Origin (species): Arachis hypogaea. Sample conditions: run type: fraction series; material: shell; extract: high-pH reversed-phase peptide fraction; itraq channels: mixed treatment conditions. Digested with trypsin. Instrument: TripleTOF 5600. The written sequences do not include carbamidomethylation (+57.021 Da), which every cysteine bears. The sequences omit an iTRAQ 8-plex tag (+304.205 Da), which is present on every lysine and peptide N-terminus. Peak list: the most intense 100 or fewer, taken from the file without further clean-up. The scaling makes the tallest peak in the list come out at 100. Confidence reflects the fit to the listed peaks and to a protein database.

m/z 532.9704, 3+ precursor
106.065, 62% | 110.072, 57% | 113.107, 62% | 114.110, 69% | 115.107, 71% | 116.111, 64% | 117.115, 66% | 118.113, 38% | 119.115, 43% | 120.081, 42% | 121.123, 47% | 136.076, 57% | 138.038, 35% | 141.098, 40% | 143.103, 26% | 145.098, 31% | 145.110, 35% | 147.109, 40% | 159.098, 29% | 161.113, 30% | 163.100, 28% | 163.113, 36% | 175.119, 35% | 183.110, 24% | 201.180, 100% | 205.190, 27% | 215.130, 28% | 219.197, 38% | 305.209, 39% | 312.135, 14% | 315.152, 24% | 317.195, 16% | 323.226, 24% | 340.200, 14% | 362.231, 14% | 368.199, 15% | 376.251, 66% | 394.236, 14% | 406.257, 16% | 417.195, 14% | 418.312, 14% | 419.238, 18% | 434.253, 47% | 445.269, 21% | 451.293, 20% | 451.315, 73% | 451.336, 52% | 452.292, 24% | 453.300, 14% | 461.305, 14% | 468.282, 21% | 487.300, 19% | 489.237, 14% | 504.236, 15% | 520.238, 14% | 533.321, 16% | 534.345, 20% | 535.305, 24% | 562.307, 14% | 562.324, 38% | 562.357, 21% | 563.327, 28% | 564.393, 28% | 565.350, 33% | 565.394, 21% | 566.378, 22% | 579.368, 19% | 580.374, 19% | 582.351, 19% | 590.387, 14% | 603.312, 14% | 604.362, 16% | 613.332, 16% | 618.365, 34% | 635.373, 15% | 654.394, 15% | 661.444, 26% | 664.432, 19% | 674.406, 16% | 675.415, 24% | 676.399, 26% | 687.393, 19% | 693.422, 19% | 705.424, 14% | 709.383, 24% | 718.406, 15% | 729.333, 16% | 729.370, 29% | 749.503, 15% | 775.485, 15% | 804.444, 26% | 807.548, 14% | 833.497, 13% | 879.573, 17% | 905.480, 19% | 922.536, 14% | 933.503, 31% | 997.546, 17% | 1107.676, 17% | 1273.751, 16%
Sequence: AWIEEVNK (0.90)
Chemical formula: C59[13C]14H117N17[15N]2O20
Monoisotopic mass: 1595.9133 Da
Precursor error: -14.9 ppm
Matched intensity: 30%
Bonds covered: 7 of 7
Precursor neutral mass: 1595.889 Da
Fragment matches: 113.107 (tag reporter); 114.110 (tag reporter); 115.107 (tag reporter); 116.111 (tag reporter); 117.115 (tag reporter); 118.113 (tag reporter); 119.115 (tag reporter); 305.209 (intact tag); 376.251 (b1); 451.315 (y1); 562.324 (b2); 563.327 (b2 M+1); 565.350 (y2); 664.432 (y3); 675.415 (b3); 775.485 (y4-H2O); 804.444 (b4); 905.480 (y5-NH3); 922.536 (y5); 933.503 (b5)